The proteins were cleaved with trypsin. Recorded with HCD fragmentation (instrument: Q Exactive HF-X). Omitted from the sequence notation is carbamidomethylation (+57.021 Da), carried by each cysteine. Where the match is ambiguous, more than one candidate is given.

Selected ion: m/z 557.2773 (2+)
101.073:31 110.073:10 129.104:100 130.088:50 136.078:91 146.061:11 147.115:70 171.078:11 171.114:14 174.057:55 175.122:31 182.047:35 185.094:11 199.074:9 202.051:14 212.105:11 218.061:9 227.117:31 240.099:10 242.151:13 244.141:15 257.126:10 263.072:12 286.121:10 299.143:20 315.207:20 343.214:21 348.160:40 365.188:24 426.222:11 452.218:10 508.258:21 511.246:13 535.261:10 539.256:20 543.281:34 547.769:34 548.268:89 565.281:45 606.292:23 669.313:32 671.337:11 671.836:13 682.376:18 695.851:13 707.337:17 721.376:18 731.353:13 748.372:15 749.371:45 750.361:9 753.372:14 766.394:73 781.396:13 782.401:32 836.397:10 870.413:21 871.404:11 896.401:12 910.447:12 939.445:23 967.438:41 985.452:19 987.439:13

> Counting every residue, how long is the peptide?
Residues: 9.

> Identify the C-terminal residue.
Lysine, K.

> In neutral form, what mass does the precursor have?
Subtract 1.00728 from the m/z and multiply the result by 2: 1112.540 Da.

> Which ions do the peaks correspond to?
147.115 [y1]; 365.188 [y2]; 452.218 [y3]; 606.292 [y5]; 707.337 [y6]; 870.413 [y7]; 244.141 [b2]; 508.258 [b4]; 565.281 [b5]; 749.371 [b7]; 967.438 [b8]; 129.104 [y1-H2O]; 130.088 [y1-NH3]; 348.160 [y2-NH3]; 227.117 [b2-NH3]; 731.353 [b7-H2O]; 721.376 [a7]; 939.445 [a8]; 548.268 [precursor-H2O++]; 185.094 [internal PS]; 136.078 [imm. Y]

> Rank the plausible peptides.
SRYTGPSW(+31.99)K, 90%

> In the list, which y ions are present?
y1, y2, y3, y5, y6 and y7.